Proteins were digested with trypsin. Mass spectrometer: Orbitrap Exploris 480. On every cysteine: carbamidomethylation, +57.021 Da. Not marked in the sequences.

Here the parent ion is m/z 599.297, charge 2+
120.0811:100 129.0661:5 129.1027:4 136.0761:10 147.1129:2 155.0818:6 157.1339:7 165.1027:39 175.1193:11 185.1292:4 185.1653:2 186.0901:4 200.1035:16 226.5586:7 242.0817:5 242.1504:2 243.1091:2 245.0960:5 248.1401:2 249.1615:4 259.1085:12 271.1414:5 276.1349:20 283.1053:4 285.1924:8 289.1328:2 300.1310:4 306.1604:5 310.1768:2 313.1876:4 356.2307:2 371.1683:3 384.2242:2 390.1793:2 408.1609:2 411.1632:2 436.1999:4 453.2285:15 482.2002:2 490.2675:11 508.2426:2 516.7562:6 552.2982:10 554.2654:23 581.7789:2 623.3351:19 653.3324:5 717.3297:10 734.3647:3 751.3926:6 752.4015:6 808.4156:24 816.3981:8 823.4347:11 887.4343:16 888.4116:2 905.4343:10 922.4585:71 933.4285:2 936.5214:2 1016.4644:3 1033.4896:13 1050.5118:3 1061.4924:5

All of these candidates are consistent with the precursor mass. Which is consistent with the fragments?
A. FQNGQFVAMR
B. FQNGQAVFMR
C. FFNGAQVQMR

B: FQNGQAVFMR. In terms of matched b and y ions, the counts are 9 for A, 11 for B and 3 for C.

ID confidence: 99%
Annotation: Imm-F 120.0811, y1 175.1193, internal-QA 200.1035, internal-QN 243.1091, a2 248.1401, b2-NH3 259.1085, b2 276.1349, y2-NH3 289.1328, internal-QNG 300.1310, y2 306.1604, internal-NGQA 371.1683, b3 390.1793, y3-NH3 436.1999, y3 453.2285, y4 552.2982, y5 623.3351, y6-NH3 734.3647, y6 751.3926, y7 808.4156, y8-NH3 905.4343, y8 922.4585, y9-NH3 1033.4896, y9 1050.5118